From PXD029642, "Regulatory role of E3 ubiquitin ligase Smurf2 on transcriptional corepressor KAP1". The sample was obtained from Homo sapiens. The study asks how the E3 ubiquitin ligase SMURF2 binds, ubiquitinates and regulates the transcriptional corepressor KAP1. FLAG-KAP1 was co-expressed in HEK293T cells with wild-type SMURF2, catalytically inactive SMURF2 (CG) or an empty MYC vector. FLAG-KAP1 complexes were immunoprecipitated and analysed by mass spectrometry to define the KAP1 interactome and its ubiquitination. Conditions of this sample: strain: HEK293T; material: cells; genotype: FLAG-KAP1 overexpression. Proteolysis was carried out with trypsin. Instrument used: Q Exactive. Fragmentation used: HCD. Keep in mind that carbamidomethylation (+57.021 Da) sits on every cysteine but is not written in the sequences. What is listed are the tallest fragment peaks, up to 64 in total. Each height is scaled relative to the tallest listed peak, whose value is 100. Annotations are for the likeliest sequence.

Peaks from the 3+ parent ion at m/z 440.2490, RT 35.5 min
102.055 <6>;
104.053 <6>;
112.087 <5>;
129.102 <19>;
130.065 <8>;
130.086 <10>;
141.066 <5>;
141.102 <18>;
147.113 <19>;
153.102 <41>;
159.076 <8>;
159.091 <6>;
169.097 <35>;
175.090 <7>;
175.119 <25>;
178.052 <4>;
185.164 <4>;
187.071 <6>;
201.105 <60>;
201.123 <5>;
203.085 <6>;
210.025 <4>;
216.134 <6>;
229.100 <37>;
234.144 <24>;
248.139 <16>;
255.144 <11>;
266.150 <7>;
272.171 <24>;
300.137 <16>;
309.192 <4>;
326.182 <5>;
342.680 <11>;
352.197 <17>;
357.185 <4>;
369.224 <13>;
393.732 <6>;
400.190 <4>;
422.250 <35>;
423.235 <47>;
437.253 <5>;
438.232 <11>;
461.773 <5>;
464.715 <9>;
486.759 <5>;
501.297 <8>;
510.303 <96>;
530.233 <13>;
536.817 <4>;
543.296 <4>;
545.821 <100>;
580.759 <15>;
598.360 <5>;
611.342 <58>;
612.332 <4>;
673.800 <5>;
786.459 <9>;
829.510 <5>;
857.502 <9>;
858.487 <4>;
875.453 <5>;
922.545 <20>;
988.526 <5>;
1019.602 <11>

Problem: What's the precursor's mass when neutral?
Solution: 1317.725 Da, calculated as (m/z − 1.00728) × 3.

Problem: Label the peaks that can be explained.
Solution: 104.053 is imm(M) | 112.087 is imm(R-NH3) | 129.102 is y1-H2O | 130.086 is y1-NH3 | 141.102 is internal AP-CO | 147.113 is y1 | 169.097 is internal AP | 175.090 is internal MA-CO | 201.105 is a2 | 201.123 is internal LS | 203.085 is internal MA | 216.134 is y2-H2O | 229.100 is b2 | 234.144 is y2 | 266.150 is internal APP | 300.137 is b3 | 422.250 is internal APPR | 438.232 is b9++ | 461.773 is y9++ | 486.759 is b10++ | 501.297 is y5 | 510.303 is y10++ | 536.817 is y11-H2O++ | 543.296 is b11++ | 545.821 is y11++ | 598.360 is y6 | 611.342 is y12++ | 875.453 is b9 | 922.545 is y9 | 1019.602 is y10

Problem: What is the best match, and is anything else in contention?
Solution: PMAPPRAPGPLSK
Confidence: firm

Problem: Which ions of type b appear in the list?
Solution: b2, b3, b9, b10 and b11.